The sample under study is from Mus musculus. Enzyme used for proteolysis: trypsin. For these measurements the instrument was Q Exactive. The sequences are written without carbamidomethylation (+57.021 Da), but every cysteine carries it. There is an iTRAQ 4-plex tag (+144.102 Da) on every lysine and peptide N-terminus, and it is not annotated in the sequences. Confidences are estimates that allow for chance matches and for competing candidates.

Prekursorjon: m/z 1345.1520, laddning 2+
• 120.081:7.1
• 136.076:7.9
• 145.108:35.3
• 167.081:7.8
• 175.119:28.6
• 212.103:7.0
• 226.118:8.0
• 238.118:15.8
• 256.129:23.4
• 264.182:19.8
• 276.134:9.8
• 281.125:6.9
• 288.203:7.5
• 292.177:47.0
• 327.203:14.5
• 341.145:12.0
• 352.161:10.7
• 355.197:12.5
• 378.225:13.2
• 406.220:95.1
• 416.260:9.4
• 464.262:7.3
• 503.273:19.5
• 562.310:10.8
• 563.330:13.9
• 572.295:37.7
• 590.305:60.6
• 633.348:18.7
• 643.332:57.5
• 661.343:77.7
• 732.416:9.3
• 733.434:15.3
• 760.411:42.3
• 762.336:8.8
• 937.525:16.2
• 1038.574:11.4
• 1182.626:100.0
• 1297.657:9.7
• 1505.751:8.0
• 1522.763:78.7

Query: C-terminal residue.
R (arginine).

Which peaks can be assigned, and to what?
mz,ion
1182.626,y11
406.220,b2
1522.763,y14
661.343,b5
590.305,b4
643.332,b5-H2O
292.177,b1
760.411,b6
572.295,b4-H2O
145.108,tag ion
175.119,y1
256.129,int(PSA)
264.182,a1
503.273,b3
633.348,a5
937.525,y8
238.118,int(PSA-H2O)
733.434,y6
563.330,y4
378.225,a2
355.197,int(PSAV)
341.145,int(DPQ)
1038.574,y9
562.310,a4
276.134,int(FQ)
1297.657,y12
416.260,y3
732.416,a6
1505.751,y14-NH3
226.118,int(PQ)
136.076,imm(Y)
288.203,y2
120.081,imm(F)
212.103,int(NP)

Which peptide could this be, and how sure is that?
- FNPSAVYEDPQDGSTGFGLFQIR, probability 99%